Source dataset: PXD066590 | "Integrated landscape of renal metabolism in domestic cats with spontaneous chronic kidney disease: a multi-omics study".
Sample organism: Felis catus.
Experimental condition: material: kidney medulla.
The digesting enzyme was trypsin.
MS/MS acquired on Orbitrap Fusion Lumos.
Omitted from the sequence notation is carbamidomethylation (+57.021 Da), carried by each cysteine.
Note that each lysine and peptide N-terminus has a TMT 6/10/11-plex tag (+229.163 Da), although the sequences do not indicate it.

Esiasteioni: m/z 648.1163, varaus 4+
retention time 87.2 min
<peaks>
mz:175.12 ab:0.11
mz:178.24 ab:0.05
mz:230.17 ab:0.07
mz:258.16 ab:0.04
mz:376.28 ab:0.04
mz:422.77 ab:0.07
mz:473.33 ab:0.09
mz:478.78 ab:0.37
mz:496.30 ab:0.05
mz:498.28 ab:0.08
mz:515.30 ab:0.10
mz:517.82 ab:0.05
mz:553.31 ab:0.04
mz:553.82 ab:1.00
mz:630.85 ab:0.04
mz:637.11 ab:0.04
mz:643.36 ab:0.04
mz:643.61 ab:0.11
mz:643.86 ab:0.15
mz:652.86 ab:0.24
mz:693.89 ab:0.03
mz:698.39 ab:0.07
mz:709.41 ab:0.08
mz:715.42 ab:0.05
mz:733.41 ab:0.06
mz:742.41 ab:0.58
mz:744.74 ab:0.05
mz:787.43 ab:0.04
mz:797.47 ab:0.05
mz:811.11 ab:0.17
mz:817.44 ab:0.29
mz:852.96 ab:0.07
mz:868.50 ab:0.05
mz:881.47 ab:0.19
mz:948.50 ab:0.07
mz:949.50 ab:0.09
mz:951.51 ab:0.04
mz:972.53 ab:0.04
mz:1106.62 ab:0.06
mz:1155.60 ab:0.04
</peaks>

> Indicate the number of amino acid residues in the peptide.
Peptide length = 19 residues.

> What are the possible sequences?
{"QKEFDPTITDAGLSLPSRR": "99%"}

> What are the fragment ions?
175.12: y1 | 230.17: whole tag | 258.16: y4(2+) | 422.77: b3(2+) | 478.78: y9(2+) | 496.30: b4(2+) | 498.28: y4-NH3 | 515.30: y4 | 553.82: b5(2+) | 643.36: y12(2+) | 643.61: prec-H2O(4+) | 643.86: prec-NH3(4+) | 652.86: b7(2+) | 693.89: y13(2+) | 698.39: y6-NH3 | 709.41: b8(2+) | 715.42: y6 | 733.41: y14-H2O(2+) | 742.41: y14(2+) | 744.74: y18(3+) | 817.44: b10(2+) | 852.96: b11(2+) | 868.50: y8-NH3 | 881.47: b12(2+) | 972.53: b14-H2O(2+) | 1106.62: b5 | 1155.60: y11-NH3